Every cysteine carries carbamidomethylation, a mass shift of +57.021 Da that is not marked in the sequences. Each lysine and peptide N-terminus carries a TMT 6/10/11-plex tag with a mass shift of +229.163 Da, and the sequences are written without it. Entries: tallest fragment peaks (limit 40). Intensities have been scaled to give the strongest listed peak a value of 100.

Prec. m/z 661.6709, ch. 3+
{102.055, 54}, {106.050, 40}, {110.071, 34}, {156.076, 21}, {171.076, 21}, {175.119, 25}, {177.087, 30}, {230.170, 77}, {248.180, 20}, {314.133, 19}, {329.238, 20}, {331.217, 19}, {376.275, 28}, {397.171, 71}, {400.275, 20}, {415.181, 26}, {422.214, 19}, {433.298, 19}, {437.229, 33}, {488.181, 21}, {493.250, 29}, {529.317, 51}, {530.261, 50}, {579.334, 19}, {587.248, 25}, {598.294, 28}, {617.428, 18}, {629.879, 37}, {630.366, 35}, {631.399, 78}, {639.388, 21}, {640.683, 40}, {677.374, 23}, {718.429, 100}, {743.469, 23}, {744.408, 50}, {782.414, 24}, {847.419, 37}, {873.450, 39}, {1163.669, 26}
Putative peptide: VAETNEEGAAAIGHGGLAS - 0.99
Formula: C80[13C]4H136N23[15N]O31
Calculated monoisotopic mass: 1981.9908 Da
Precursor error: +0.0 ppm
Share of listed intensity explained: 39%
Cleavages seen: 11 of 18
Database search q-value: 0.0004
Precursor neutral mass: 1981.991 Da
Order not fixed by the main ion series: E7-A10, A11-I12, G13-G16
Peak annotations:
{102.055, 54} <immonium E>, {106.050, 40} <y_1>, {110.071, 34} <immonium H>, {156.076, 21} <n/a>, {171.076, 21} <n/a>, {175.119, 25} <n/a>, {177.087, 30} <y_2>, {230.170, 77} <tag ion>, {248.180, 20} <n/a>, {314.133, 19} <n/a>, {329.238, 20} <b_1>, {331.217, 19} <n/a>, {376.275, 28} <n/a>, {397.171, 71} <n/a>, {400.275, 20} <b_2>, {415.181, 26} <n/a>, {422.214, 19} <n/a>, {433.298, 19} <n/a>, {437.229, 33} <n/a>, {488.181, 21} <n/a>, {493.250, 29} <n/a>, {529.317, 51} <b_3>, {530.261, 50} <n/a>, {579.334, 19} <n/a>, {587.248, 25} <n/a>, {598.294, 28} <y_7>, {617.428, 18} <n/a>, {629.879, 37} <n/a>, {630.366, 35} <b_4>, {631.399, 78} <n/a>, {639.388, 21} <n/a>, {640.683, 40} <n/a>, {677.374, 23} <n/a>, {718.429, 100} <n/a>, {743.469, 23} <n/a>, {744.408, 50} <b_5>, {782.414, 24} <y_9>, {847.419, 37} <b_16++>, {873.450, 39} <b_6>, {1163.669, 26} <n/a>

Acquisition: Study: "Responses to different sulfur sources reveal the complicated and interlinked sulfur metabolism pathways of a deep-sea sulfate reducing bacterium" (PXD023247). Biological source: Oceanidesulfovibrio marinus. Sample details: run type: fraction series; strain: CS1; material: cells. Enzymatic digestion was performed using trypsin. These are HCD spectra acquired on Q Exactive Plus.